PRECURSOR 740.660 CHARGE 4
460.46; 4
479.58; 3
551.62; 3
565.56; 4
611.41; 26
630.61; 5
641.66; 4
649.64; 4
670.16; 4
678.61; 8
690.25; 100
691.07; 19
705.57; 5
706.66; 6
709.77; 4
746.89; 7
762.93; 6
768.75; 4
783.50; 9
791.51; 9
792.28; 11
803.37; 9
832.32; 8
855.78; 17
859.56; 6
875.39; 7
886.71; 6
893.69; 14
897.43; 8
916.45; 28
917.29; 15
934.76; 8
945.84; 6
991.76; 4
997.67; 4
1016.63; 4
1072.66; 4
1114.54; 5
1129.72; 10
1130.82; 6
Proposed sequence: unassigned
Neutral mass: 2958.611 Da

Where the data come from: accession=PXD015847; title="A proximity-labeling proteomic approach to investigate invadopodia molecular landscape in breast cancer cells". Species sampled: Homo sapiens. Sample conditions: strain: MDA-MB-231; material: cells; extract: avidin pulldown of biotinylated proteins. Digestion enzyme: trypsin. Instrument used: LTQ Orbitrap Velos. MS2 resolution: low (0.5 m/z tolerance).